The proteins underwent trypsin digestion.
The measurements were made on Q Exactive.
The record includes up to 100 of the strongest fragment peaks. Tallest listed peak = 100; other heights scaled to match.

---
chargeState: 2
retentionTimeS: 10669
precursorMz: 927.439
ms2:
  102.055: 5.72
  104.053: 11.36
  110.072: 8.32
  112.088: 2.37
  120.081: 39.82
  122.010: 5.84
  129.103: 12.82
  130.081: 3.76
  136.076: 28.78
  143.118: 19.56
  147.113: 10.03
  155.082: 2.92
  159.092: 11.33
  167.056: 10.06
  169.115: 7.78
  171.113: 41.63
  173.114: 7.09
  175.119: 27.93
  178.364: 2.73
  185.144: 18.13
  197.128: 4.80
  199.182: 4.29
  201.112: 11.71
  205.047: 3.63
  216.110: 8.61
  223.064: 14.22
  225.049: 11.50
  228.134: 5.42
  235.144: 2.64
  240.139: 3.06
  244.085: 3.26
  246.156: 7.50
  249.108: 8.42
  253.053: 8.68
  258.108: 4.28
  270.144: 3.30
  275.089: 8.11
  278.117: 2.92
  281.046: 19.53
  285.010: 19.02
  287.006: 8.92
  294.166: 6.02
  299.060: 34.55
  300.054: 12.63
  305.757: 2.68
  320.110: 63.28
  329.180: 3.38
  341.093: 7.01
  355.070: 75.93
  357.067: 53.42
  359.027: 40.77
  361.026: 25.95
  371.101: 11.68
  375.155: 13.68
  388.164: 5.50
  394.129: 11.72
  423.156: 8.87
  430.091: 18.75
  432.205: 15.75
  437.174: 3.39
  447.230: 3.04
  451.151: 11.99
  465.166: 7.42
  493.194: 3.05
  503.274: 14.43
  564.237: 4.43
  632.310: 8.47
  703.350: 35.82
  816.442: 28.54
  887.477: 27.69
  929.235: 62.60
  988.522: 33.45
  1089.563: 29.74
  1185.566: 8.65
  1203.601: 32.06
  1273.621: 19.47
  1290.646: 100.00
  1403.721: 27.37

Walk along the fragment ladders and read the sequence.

The precursor's neutral mass is 1852.863 Da, given m/z 927.439 and charge 2+.

y series from the C-terminal end, starting value H2O + H+ (19.018):
y1 175.119: +156.101 = R
y2 246.156: +71.037 = A
y4 503.274: +257.118 = a gap (could be A + W, or E + K, or E + Q, in either order)
y5 632.310: +129.036 = E
y6 703.350: +71.040 = A
y7 816.442: +113.092 = L/I
y8 887.477: +71.035 = A
y9 988.522: +101.045 = T
y10 1089.563: +101.041 = T
y11 1203.601: +114.038 = N
y12 1290.646: +87.045 = S
y13 1403.721: +113.075 = L/I
Taking the last y ion from MH+ leaves 450.15 = residues left unassigned

b ions read from the N-terminal end; the starting point is a proton (1.007):
b2 171.113: +170.106 = a gap (could be A + V, or G + L/I, in either order)
b3 320.110: +148.997 = C(+45.99)
b4 451.151: +131.041 = M
b5 564.237: +113.086 = L/I

From these steps alone: <170.106>C(mmts)MLSNTTALAE<257.118>AR. L stands for leucine or isoleucine, which have the same mass.

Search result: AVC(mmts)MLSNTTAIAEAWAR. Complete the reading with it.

170.106: AV, 170.106 by calculation
257.118: AW, 257.116 by calculation
Its calculated mass is 1852.863 Da, and the precursor gives 1852.863.

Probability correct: 99%
Peak assignments: imm E (102.055); imm M (104.053); imm R-NH3 (112.088); a2 (143.118); imm W (159.092); b2 (171.113); y1 (175.119); y2 (246.156); int(C(mmts)M) (281.046); b3 (320.110); int(C(mmts)ML) (394.129); a4 (423.156); b4 (451.151); int(VC(mmts)ML) (493.194); y4 (503.274); b5 (564.237); y5 (632.310); y6 (703.350); y7 (816.442); y8 (887.477); y9 (988.522); y10 (1089.563); y11 (1203.601); y12-NH3 (1273.621); y12 (1290.646); y13 (1403.721)